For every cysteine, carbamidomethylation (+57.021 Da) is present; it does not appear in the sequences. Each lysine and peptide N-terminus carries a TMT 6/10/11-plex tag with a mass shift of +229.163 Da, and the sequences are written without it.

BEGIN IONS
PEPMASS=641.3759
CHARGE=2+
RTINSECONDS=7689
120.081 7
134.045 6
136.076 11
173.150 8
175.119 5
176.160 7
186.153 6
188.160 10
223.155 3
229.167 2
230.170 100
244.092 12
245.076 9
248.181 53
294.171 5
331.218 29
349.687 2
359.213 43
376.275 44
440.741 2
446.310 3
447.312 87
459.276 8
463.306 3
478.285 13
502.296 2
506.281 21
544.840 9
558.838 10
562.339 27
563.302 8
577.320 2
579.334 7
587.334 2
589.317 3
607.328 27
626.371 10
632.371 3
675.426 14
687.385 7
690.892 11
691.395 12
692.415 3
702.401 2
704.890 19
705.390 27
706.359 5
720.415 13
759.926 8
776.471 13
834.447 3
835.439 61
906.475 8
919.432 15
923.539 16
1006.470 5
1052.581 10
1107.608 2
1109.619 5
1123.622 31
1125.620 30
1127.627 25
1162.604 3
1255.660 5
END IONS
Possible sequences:
  EFTIDAK (0.99)
PTMs: only the fixed ones
Mass error: -0.7 ppm
Matched intensity: 56%
Bond coverage: 6 of 6
Species: Homo sapiens
Order taken from the database: none
Peaks accounted for:
ion	m/z
imm F	120.081
whole tag	230.170
a1	331.218
b1	359.213
y1	376.275
y2	447.312
a2	478.285
b2	506.281
y3	562.339
a3	579.334
b3-H2O	589.317
b3	607.328
precursor-H2O^2+	632.371
y4	675.426
a4	692.415
b4-H2O	702.401
b4	720.415
y5	776.471
b5	835.439
b6	906.475
y6	923.539

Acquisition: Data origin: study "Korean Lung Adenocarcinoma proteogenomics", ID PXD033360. The biological source of the sample is Homo sapiens. Conditions of this sample: material: lung tissue; clinical group: never-smoker lung adenocarcinoma without EGFR or ALK alteration; extract: tryptic peptides, high-pH reversed-phase fraction, global proteome; fraction: 10. The protease here was trypsin. For these measurements the instrument was Q Exactive and fragmentation was done by HCD.